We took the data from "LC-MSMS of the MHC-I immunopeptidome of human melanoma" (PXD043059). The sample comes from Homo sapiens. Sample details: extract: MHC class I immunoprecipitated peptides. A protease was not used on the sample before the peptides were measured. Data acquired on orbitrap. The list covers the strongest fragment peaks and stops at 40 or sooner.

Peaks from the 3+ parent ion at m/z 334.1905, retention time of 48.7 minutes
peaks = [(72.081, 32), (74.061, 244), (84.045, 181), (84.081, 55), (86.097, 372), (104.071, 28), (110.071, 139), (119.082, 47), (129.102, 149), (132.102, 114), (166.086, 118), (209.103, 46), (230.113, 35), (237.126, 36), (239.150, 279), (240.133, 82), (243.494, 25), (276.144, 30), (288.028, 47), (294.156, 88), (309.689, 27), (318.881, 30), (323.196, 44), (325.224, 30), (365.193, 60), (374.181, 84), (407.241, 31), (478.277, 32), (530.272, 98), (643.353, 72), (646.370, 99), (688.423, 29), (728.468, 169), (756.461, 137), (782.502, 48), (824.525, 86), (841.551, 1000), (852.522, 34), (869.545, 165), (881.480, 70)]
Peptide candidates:
#1 TQKIGVHAF, probability 99%
Theoretical neutral mass: 999.5502 Da
Precursor mass error: -0.5 ppm
Matched intensity: 37%
From protein: Ubiquitin-like protein ISG15 (ISG15, P05161)
Location: 33-41
Protein's organism: Homo sapiens
Precursor neutral mass: 999.550 Da
Order not fixed by the main ion series: T1-Q2, G5-V6
What each peak is:
86.097 Imm-L/I
74.061 a1
84.045 Imm-Q-NH3
110.071 Imm-H
166.086 y1
530.272 y5
294.156 int GVH
374.181 y3
643.353 y6
365.193 int GVHA
84.081 Imm-K-NH3
237.126 y2
230.113 b2
72.081 Imm-V
407.241 int IGVH